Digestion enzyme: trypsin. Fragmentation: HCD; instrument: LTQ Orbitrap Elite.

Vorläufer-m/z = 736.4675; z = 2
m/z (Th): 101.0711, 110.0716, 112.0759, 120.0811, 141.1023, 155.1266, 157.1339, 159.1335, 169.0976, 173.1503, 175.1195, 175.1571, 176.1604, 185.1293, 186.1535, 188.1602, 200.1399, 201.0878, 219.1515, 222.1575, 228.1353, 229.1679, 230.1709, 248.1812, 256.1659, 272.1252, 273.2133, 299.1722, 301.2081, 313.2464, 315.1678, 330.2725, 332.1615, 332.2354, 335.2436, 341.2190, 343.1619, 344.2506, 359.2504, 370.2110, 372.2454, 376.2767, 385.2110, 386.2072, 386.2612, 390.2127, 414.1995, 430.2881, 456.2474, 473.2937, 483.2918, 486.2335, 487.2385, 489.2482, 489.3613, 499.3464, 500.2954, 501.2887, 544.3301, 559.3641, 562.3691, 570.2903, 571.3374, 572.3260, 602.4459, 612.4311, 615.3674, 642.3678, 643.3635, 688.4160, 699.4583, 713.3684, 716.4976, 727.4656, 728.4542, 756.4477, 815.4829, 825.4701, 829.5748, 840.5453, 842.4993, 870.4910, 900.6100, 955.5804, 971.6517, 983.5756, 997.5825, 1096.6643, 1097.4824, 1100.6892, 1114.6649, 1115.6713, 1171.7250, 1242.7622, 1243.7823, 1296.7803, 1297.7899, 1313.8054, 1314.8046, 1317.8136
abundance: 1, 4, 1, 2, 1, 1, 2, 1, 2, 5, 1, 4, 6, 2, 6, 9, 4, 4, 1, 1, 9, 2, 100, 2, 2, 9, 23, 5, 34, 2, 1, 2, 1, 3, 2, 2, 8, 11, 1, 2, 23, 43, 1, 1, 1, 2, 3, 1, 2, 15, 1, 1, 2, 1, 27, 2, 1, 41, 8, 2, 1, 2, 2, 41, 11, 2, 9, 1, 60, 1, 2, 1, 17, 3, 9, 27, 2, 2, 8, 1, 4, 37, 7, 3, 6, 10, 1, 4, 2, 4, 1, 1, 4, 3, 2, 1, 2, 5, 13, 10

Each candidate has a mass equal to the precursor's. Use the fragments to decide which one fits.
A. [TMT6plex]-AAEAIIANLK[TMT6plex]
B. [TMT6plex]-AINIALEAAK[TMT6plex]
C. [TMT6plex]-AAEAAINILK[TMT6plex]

Which one? C, [TMT6plex]-AAEAAINILK[TMT6plex]. Matches among the b and y ions: 12 for A, 4 for B and 17 for C.

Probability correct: 99%
Fragment matches: {"internal AI-CO": 157.13, "internal AI": 185.13, "internal IN-CO": 200.14, "internal AE": 201.09, "internal IN": 228.14, "whole tag": 230.17, "internal AAI": 256.17, "internal AEA": 272.13, "a1": 273.21, "internal AIN": 299.17, "b1": 301.21, "internal INI": 341.22, "internal AEAA": 343.16, "a2": 344.25, "y1-NH3": 359.25, "internal AAIN": 370.21, "b2": 372.25, "y1": 376.28, "internal EAAI": 385.21, "a3": 473.29, "y2": 489.36, "b3": 501.29, "a4": 544.33, "b4": 572.33, "y3": 602.45, "a5": 615.37, "b5": 643.36, "y4-NH3": 699.46, "precursor-H2O 2+": 727.47, "a6": 728.45, "b6": 756.45, "y5": 829.57, "a7": 842.50, "b7": 870.49, "y6": 900.61, "a8": 955.58, "y7": 971.65, "b8": 983.58, "b9": 1096.66, "y8": 1100.69, "y9": 1171.73}